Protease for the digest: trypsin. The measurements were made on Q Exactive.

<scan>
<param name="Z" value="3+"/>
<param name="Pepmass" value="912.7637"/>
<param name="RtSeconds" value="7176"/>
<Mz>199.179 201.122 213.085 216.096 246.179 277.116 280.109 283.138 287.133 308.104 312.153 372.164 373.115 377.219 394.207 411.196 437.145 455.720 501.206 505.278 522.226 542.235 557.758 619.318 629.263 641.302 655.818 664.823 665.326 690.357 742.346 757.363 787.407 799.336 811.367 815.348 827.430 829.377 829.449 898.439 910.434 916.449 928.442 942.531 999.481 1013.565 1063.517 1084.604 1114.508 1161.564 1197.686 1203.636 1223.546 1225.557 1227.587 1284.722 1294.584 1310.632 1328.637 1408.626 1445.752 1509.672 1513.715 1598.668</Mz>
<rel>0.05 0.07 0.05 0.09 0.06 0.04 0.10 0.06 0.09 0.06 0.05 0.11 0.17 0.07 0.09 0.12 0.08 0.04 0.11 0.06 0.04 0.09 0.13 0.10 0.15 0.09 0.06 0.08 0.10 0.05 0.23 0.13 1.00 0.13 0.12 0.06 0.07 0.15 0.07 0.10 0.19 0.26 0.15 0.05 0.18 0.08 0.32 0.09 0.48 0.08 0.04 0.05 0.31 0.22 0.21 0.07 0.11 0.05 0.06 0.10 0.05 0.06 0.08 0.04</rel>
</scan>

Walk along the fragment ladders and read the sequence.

Taking the precursor at m/z 912.7637 with its charge of 3+, we get a neutral mass of 2735.269 Da.

y series (read from the C-terminus; start 19.018, water plus a proton):
y2 246.179: +227.161 = a gap, perhaps K + V
y3 377.219: +131.040 = M
y4 505.278: +128.059 = Q
y5 619.318: +114.040 = N
y6 690.357: +71.039 = A
y7 787.407: +97.050 = P
y8 916.449: +129.042 = E
y9 1063.517: +147.068 = F
y10 1223.546: +160.029 = C(+57.02)
y11 1294.584: +71.038 = A
y12 1408.626: +114.042 = N
y13 1509.672: +101.046 = T
MH+ - last y ion: 1226.60 = a gap that this step does not resolve

b ladder (N-terminus first), start = proton (1.007):
b 372.164: +371.157 = a gap that this step does not resolve
b 501.206: +129.042 = E
b 629.263: +128.057 = Q
b 742.346: +113.083 = L/I
b 829.377: +87.031 = S
b 928.442: +99.065 = V
b 999.481: +71.039 = A
b 1114.508: +115.027 = D
b 1227.587: +113.079 = L/I
b 1328.637: +101.050 = T
b 1513.715: +185.078 = a gap, perhaps A + N, or G + Q

Combined: {371.157}EQLSVADLTNAC(cam)FEPANQM{227.161}. These steps give only the mass of each gap. Each L may be isoleucine.

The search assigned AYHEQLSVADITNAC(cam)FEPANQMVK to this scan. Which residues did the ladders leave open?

AYH accounts for the 371.157 gap (calc. 371.159).
VK accounts for the 227.161 gap (calc. 227.163).
Calculated mass 2735.268 Da; observed 2735.269 Da.

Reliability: 99%
Annotated peaks: 246.179: y2, 377.219: y3, 505.278: y4, 619.318: y5, 690.357: y6, 787.407: y7, 394.207: y7(2+), 916.449: y8, 1063.517: y9, 1223.546: y10, 1294.584: y11, 1408.626: y12, 1509.672: y13, 372.164: b3, 501.206: b4, 629.263: b5, 742.346: b6, 829.377: b7, 928.442: b8, 999.481: b9, 1114.508: b10, 557.758: b10(2+), 1227.587: b11, 1328.637: b12, 664.823: b12(2+), 1513.715: b14, 757.363: b14(2+), 898.439: y8-H2O, 811.367: b7-H2O, 910.434: b8-H2O, 455.720: b8-H2O(2+), 1310.632: b12-H2O, 655.818: b12-H2O(2+), 201.122: internal-LS, 216.096: internal-TN, 277.116: internal-FE, 280.109: internal-C(cam)F-CO, 283.138: internal-PAN, 287.133: internal-TNA, 308.104: internal-C(cam)F, 411.196: internal-PANQ, 437.145: internal-C(cam)FE, 542.235: internal-PANQM, 641.302: internal-PANQMV, 665.326: b12(2+) isotope